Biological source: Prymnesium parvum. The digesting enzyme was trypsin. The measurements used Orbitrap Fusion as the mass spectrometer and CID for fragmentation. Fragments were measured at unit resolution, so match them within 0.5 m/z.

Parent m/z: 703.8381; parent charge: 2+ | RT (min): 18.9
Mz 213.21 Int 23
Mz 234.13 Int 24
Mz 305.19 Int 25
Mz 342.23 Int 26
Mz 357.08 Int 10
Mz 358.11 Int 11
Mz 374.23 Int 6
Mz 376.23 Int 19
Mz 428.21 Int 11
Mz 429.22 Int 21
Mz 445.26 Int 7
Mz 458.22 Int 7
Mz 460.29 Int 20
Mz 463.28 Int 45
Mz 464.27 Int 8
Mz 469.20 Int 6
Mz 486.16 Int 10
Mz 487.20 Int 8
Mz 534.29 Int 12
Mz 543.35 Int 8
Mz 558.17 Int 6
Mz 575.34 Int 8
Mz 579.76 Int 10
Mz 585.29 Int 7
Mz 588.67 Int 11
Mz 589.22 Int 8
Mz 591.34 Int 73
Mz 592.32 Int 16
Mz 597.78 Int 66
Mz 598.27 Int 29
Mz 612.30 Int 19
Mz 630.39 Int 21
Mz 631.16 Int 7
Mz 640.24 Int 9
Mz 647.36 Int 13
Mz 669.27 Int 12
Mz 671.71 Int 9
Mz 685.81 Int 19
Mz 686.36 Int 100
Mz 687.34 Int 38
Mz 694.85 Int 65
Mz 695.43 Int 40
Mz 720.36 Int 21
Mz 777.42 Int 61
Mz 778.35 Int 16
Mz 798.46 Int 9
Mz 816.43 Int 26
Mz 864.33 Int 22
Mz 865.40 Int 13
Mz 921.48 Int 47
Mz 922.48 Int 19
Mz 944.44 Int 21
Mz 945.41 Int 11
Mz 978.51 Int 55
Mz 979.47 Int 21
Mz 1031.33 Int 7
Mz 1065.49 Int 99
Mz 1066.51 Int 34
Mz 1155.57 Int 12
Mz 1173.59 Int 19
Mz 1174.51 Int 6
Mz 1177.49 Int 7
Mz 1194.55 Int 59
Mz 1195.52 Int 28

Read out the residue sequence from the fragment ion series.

With a charge of 2+, the precursor at m/z 703.8381 amounts to 1405.662 Da as a neutral molecule.

Take water plus a proton (19.018) as the start and read the y series from the C-terminus:
y2 234.13: +215.11 = a gap, perhaps K/Q + S, or N + T
y3 305.19: +71.06 = A
y4 376.23: +71.04 = A
y5 463.28: +87.05 = S
y6 534.29: +71.01 = A
y7 591.34: +57.05 = G
y8 720.36: +129.02 = E
y9 777.42: +57.06 = G
y10 864.33: +86.91 = S
y11 921.48: +57.15 = G
y12 978.51: +57.03 = G
y13 1065.49: +86.98 = S
y14 1194.55: +129.06 = E
Whole peptide (MH+) minus the last y ion: 212.12 = a gap, perhaps D + P, or L/I + V

b ions read from the N-terminal end; the starting point is a proton (1.007):
b2 213.21: +212.20 = a gap, perhaps D + P, or L/I + V
b3 342.23: +129.02 = E
b4 429.22: +86.99 = S
b5 486.16: +56.94 = G
b6 543.35: +57.19 = G
b7 630.39: +87.04 = S
b? 816.43: +186.04 = a gap, perhaps W, or A + D, or E + G, or S + V
b? 944.44: +128.01 = a gap, perhaps K/Q, or A + G
b? 1173.59: +229.15 = a gap, perhaps D + N, or K/Q + T
How far from the last b ion to MH+ minus water? 215.07 = a gap, perhaps K/Q + S, or N + T

Partial sequence: [212.20 Da]ESGGSGEGASAA[215.11 Da].

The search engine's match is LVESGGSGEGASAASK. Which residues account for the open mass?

LV weighs 212.152, for the gap of 212.20.
SK weighs 215.127, for the gap of 215.11.
The peptide's calculated mass is 1405.669 Da.

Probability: 0.99
Peaks accounted for: y2 at 234.13, y3 at 305.19, y4 at 376.23, y5 at 463.28, y6 at 534.29, y7 at 591.34, y8 at 720.36, y9 at 777.42, y10 at 864.33, y11 at 921.48, y12 at 978.51, y13 at 1065.49, y14 at 1194.55, y14^2 at 597.78, y15^2 at 647.36, b2 at 213.21, b3 at 342.23, b4 at 429.22, b5 at 486.16, b6 at 543.35, b7 at 630.39, b9 at 816.43, b11 at 944.44, b14 at 1173.59, y5-18 at 445.26, y14-17 at 1177.49, b5-17 at 469.20, b7-18 at 612.30, b8-18 at 669.27, b9-18 at 798.46, b14-18 at 1155.57, a5 at 458.22, parent-18^2 at 694.85, y5 M+1 at 464.27, y7 M+1 at 592.32, y9 M+1 at 778.35, y10 M+1 at 865.40, y11 M+1 at 922.48, b11 M+1 at 945.41, y12 M+1 at 979.47, y13 M+1 at 1066.51, b14 M+1 at 1174.51, y14 M+1 at 1195.52